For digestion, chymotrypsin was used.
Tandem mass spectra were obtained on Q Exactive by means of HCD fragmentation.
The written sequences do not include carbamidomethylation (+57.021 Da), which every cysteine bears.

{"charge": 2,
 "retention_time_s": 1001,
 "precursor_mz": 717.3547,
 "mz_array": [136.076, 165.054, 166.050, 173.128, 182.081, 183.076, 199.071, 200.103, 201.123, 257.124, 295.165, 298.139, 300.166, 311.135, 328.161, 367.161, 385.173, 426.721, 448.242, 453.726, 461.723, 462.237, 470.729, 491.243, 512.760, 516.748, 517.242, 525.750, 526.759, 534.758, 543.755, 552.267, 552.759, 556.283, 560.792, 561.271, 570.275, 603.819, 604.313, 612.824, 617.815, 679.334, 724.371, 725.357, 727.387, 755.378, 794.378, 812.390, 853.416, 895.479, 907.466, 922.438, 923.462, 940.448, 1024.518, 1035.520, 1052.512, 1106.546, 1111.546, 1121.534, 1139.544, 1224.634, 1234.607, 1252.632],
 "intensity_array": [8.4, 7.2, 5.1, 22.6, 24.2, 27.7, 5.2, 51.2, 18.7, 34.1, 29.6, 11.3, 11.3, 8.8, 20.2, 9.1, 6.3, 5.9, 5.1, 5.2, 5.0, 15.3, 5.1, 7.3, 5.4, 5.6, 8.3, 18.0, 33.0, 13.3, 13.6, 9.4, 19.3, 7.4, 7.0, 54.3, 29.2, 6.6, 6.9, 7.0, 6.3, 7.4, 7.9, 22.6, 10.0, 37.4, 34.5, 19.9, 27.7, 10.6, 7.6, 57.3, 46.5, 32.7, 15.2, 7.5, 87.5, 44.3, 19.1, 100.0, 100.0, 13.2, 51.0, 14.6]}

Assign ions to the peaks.
ion	m/z
imm(Y)	136.076
internal-SL-CO	173.128
y(1)	182.081
b(2)-NH3	183.076
b(2)	200.103
internal-SL	201.123
b(3)	257.124
y(2)	295.165
internal-PAE	298.139
a(4)	300.166
b(4)-NH3	311.135
b(4)	328.161
internal-SPAE	385.173
b(9)^2	426.721
b(10)-NH3^2	453.726
b(10)^2	462.237
b(11)^2	526.759
b(12)-H2O^2	561.271
b(12)^2	570.275
y(6)	679.334
a(8)	727.387
b(8)	755.378
a(10)	895.479
b(10)	923.462
a(11)	1024.518
b(11)	1052.512
y(10)	1106.546
a(12)	1111.546
b(12)-H2O	1121.534
b(12)	1139.544
a(13)	1224.634
y(12)	1234.607
b(13)	1252.632

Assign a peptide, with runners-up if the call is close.
AQGAPRSSPAESLY
Posterior probability: 0.99
Other contenders: none in contention

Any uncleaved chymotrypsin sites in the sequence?
Missed sites: 1, after L13.

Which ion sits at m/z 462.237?
m/z 462.237 is b(10)^2: the first 10 residues (AQGAPRSSPA), charge 2+.